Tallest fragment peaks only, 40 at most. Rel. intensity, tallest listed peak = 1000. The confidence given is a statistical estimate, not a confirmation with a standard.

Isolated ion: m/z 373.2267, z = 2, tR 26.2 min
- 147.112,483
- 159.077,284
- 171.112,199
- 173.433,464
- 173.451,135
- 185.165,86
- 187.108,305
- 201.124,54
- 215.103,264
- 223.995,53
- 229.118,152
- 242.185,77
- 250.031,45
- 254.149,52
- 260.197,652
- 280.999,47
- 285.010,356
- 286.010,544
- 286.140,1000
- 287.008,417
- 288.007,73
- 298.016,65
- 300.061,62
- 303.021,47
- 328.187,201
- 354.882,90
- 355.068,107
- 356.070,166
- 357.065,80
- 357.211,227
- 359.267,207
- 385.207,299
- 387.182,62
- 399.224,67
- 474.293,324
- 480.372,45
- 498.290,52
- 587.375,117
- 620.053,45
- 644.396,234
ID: TGLDVLK
Confidence: 0.99
Mods: none
Elemental formula: C33H60N8O11
Calculated monoisotopic mass: 744.4382 Da
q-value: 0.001
Protein match: L-lactate oxidase (CD630_12630, Q18BC8)
Residues: 272-278
Measured neutral mass: 744.439 Da
Order not shown by the fragments: none
Fragment matches: y1 (147.112), y2 (260.197), y3 (359.267), y4 (474.293), y5 (587.375), y6 (644.396), b2 (159.077), b4 (387.182), y2-18 (242.185), b3-18 (254.149), internal GLD (286.140), internal LDV (328.187), internal GLDV (385.207)

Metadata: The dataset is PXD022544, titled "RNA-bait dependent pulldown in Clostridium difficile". organism=Clostridioides difficile 630. Bait RNAs coupled to adaptor-biotin streptavidin Dynabeads M-270; lysate applied, washed, eluted with LDS sample buffer; LC-MS/MS on Orbitrap Fusion. Conditions of this sample: strain: 630; material: cell lysate; extract: RNA-bait pull-down eluate (streptavidin beads). Digest: trypsin. Instrument: Orbitrap Fusion; fragmentation: HCD.